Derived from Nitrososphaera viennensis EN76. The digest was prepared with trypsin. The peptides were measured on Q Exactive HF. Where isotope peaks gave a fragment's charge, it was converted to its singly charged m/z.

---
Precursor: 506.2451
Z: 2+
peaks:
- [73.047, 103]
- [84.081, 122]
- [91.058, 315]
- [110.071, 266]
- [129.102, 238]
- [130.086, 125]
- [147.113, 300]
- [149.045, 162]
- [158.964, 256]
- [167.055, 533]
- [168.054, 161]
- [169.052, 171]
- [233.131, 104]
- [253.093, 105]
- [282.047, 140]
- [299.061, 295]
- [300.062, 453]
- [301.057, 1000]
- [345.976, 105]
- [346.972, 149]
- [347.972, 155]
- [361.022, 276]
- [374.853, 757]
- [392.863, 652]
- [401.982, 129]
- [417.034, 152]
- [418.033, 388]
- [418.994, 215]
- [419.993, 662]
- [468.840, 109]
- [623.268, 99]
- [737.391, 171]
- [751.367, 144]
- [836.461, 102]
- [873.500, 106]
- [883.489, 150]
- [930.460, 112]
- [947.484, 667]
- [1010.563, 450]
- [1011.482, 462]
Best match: M(ox)LKDM(ox)VDK 90%
PTMs: oxidation on M1 and oxidation on M5
Intensity explained: 14%
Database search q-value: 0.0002
Protein: Archaeal thermosome (thsA, A0A060HVX6)
Neutral mass: 1010.476 Da
Ion assignments: 84.081 imm K-NH3, 129.102 y1-H2O, 130.086 y1-NH3, 147.113 y1, 233.131 a2, 623.268 y5, 751.367 y6, 1011.482 precursor